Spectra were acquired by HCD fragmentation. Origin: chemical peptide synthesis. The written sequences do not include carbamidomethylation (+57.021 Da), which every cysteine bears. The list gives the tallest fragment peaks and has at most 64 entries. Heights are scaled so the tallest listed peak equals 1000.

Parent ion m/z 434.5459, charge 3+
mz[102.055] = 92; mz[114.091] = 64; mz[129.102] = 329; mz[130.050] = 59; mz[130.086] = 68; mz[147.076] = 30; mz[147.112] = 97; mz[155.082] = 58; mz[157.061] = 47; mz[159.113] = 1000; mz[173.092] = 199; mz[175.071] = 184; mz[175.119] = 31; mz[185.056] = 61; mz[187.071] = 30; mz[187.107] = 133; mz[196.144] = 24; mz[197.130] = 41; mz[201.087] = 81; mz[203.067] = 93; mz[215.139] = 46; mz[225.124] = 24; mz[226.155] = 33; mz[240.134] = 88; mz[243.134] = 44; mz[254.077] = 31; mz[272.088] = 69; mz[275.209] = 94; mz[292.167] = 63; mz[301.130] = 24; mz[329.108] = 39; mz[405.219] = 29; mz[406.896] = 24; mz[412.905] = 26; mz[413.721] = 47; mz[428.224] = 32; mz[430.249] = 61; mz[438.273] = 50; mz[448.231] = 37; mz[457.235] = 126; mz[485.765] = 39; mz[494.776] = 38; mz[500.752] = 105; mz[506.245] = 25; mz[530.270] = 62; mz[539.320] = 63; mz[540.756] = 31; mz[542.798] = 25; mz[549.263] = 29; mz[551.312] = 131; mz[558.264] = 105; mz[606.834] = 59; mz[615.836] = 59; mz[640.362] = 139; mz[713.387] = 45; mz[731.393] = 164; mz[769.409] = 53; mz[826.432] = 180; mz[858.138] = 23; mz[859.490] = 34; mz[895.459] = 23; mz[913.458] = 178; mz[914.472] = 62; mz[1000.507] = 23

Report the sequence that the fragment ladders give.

A neutral mass of 1300.616 Da follows from the precursor at m/z 434.5459 with charge 3+.

y series | from C-terminus | start H2O + H+ (19.018):
y1 147.112: +128.094 = K
y2 275.209: +128.097 = K
y3 438.273: +163.064 = Y
y4 539.320: +101.047 = T
y5 640.362: +101.042 = T
y6 769.409: +129.047 = E
y7 826.432: +57.023 = G
y8 913.458: +87.026 = S
y9 1000.507: +87.049 = S
The gap from the last y ion to the whole peptide (MH+) is 301.12, which corresponds to possibly D + W (order not shown)

From these steps alone: (301.12 Da)SSGETTYKK.

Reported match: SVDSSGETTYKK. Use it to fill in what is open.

The gap of 301.12 is SVD, calculated 301.127.
Calculated mass 1300.615 Da; observed 1300.616 Da.

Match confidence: 99%
Peak annotations: 159.11 -> a2+ | 129.10 -> y1-H2O+ | 175.07 -> int(SS) | 826.43 -> y7+ | 913.46 -> y8+ | 640.36 -> y5+ | 187.11 -> b2+ | 457.24 -> y8++ | 558.26 -> y10++ | 500.75 -> y9++ | 147.11 -> y1+ | 275.21 -> y2+ | 203.07 -> int(DS) | 102.06 -> immonium E | 130.09 -> y1-NH3+ | 539.32 -> y4+ | 292.17 -> int(YK) | 185.06 -> int(DS-H2O) | 769.41 -> y6+ | 438.27 -> y3+ | 157.06 -> int(SS-H2O) | 413.72 -> y7++ | 448.23 -> y8-H2O++ | 147.08 -> int(SS-CO) | 187.07 -> int(GE) | 549.26 -> y10-H2O++ | 1000.51 -> y9+ | 895.46 -> y8-H2O+